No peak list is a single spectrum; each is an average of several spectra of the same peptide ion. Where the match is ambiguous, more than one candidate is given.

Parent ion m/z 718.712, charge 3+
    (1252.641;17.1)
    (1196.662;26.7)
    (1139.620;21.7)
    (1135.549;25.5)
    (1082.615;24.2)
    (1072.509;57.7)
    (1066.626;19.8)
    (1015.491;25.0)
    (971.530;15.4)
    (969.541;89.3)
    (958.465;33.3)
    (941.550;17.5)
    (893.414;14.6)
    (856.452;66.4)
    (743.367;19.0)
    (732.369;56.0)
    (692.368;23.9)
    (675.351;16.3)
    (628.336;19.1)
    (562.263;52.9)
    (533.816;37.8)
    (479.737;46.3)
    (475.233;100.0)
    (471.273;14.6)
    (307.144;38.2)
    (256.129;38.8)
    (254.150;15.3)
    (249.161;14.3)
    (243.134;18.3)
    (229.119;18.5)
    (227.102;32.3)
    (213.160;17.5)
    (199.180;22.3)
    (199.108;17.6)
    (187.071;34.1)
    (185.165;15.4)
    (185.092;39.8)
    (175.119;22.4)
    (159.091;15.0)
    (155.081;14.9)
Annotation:
- y2+, 307.144
- y4+, 475.233
- y5+, 562.263
- y6+, 675.351
- y7+, 732.369
- y9+, 958.465
- y9++, 479.737
- y10+, 1015.491
- y11+, 1072.509
- b2+, 229.119
- b7+, 743.367
- b8+, 856.452
- b9+, 969.541
- b10+, 1082.615
- b12+, 1196.662
- a9+, 941.550
- int. GP, 155.081
- int. SP, 185.092
- int. EG, 187.071
- int. PE-CO, 199.108
- int. PE, 227.102
- int. SPA, 256.129
Ranking: {"LDGRDVSLLIGGPEGLSPAC[+57.0215]K": 0.99}
PTMs: carbamidomethylation on C20
Calculated mass: 2153.1151 Da
Species: Escherichia coli
Order taken from the database: L1-D2, G3-S7, P13-E14, P18-A19, C20-K21

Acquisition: The sample derives from Escherichia coli. Fragmentation type: HCD.